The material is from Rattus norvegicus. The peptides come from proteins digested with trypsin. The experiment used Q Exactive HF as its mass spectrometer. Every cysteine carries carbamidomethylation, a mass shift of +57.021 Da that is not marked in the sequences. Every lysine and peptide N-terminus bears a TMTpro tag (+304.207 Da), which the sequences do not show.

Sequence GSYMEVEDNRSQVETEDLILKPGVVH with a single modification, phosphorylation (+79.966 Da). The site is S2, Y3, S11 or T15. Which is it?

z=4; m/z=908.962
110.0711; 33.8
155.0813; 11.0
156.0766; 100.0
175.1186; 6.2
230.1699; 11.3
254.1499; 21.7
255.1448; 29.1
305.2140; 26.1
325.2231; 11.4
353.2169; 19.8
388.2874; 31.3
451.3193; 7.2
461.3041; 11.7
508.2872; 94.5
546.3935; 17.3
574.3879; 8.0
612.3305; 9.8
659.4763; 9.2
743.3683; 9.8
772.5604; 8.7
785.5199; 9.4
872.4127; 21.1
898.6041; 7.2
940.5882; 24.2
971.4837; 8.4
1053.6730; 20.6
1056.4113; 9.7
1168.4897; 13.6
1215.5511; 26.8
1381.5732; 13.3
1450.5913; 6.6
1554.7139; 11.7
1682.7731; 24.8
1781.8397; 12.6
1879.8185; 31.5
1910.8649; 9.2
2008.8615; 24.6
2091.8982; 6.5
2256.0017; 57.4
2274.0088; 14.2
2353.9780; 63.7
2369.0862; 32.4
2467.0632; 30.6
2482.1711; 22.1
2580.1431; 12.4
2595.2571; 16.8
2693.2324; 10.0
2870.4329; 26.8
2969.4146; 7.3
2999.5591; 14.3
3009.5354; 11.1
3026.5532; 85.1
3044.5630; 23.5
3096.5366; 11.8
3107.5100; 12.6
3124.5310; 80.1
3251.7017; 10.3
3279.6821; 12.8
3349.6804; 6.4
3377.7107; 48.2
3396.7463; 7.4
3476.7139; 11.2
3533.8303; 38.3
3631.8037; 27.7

With the modification at S11, the peptide reads GSYMEVEDNRS[+79.9663]QVETEDLILKPGVVH. The assignment to S11 agrees with b13+ at 1879.8185 and b14+ at 2008.8615, while the assignment to T15 does not. The site that agrees with b4+ at 743.3683, b5+ at 872.4127 and b8+ at 1215.5511 is S11 and not Y3. The evidence from b4+ at 743.3683, b5+ at 872.4127 and b8+ at 1215.5511 fits S11 and not S2.

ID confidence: very strong, 98%
Labelled peaks: 110.0711 [immonium H], 155.0813 [internal-PG], 156.0766 [y1+], 254.1499 [internal-PGV], 255.1448 [y2+], 305.2140 [intact tag], 353.2169 [internal-PGVV], 508.2872 [y5+], 546.3935 [internal-LK], 612.3305 [b3+], 659.4763 [internal-ILK], 743.3683 [b4+], 772.5604 [internal-LILK], 872.4127 [b5+], 940.5882 [y6+], 971.4837 [b6+], 1053.6730 [y7+], 1168.4897 [b17-H2O++], 1215.5511 [b8+], 1554.7139 [b11-H3PO4+], 1682.7731 [b12-H3PO4+], 1781.8397 [b13-H3PO4+], 1879.8185 [b13+], 2008.8615 [b14+], 2091.8982 [b15-H2O+], 2256.0017 [b17-H3PO4+], 2353.9780 [b17+], 2369.0862 [b18-H3PO4+], 2467.0632 [b18+], 2482.1711 [b19-H3PO4+], 2580.1431 [b19+], 2595.2571 [b20-H3PO4+], 2693.2324 [b20+], 3107.5100 [b21-H2O+]